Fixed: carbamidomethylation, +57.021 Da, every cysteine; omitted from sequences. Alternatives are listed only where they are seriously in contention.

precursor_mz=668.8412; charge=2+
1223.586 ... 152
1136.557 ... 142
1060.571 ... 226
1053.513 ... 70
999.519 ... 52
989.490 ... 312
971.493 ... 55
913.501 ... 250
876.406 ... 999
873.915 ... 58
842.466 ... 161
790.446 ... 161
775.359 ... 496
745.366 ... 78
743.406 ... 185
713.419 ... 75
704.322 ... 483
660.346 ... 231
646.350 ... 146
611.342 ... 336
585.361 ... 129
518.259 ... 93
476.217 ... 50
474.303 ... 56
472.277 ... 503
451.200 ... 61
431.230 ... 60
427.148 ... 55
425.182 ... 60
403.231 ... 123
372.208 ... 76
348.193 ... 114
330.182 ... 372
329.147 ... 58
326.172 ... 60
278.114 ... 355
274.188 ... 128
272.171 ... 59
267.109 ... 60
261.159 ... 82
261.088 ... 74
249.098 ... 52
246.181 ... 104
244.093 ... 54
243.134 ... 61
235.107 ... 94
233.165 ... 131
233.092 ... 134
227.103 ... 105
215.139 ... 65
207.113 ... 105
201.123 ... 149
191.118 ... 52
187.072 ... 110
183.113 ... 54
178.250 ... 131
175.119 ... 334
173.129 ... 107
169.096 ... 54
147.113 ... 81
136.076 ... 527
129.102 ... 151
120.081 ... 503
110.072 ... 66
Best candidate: ISFLTAGEDEVR
Match probability: 99%
Next best: none found
Formula: C58H93N15O21
Intensity explained: 49%
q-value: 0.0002
Observed mass: 1335.668 Da
Residues the ladder does not order: G7-E8
Ions assigned: 120.081 imm F, 173.129 a2, 175.119 y1, 183.113 b2-18, 187.072 internal GE, 201.123 b2, 207.113 internal SF-28, 215.139 internal LT, 233.165 internal FL-28, 235.107 internal SF, 261.159 internal FL, 274.188 y2, 330.182 b3-18, 348.193 b3, 403.231 y3, 518.259 y4, 704.322 y6, 775.359 y7, 876.406 y8, 989.490 y9, 1136.557 y10, 1223.586 y11

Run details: Sample source (organism): Moorella thermoacetica ATCC 39073. Sample details: strain: ATCC 39073. Enzyme used for proteolysis: trypsin. Run on Orbitrap Fusion Lumos, fragmented with HCD.